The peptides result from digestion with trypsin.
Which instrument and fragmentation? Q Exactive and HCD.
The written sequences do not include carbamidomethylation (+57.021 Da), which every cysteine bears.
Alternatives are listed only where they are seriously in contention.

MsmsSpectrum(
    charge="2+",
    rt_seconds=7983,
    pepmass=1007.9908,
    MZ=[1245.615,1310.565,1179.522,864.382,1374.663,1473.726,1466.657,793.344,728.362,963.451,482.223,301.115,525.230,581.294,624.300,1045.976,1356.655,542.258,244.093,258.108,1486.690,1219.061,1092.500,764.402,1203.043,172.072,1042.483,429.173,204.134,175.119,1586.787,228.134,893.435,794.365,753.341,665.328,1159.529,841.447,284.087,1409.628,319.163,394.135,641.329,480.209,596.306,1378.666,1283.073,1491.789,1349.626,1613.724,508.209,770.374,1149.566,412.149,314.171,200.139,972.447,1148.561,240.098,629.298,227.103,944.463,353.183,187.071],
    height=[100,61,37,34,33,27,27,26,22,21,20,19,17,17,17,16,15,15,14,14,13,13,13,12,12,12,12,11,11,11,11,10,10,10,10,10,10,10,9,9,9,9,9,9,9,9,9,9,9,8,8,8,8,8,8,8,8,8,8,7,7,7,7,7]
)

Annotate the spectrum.
204.134 (y2 +GK), 319.163 (y3 +D), 482.223 (y4 +Y), 581.294 (y5 +V), 728.362 (y6 +F), 841.447 (y7 +L), 1148.561 (y10 +GSY), 1245.615 (y11 +P), 1374.663 (y12 +E), 1473.726 (y13 +V), 172.072 (b2 +GN), 301.115 (b3 +E), 429.173 (b4 +Q), 542.258 (b5 +L), 641.329 (b6 +V), 770.374 (b7 +E), 1356.655 (y12-18), 284.087 (b3-17), 412.149 (b4-17), 525.230 (b5-17), 624.300 (b6-17), 753.341 (b7-17), 227.103 (int(EP)), 240.098 (int(EQ-18)), 244.093 (int(NE)), 258.108 (int(EQ)), 665.328 (int(PGSYLF)), 1149.566 (y10 M+1)

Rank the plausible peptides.
GNEQLVEPGSYLFVYDGK (prob. 99%)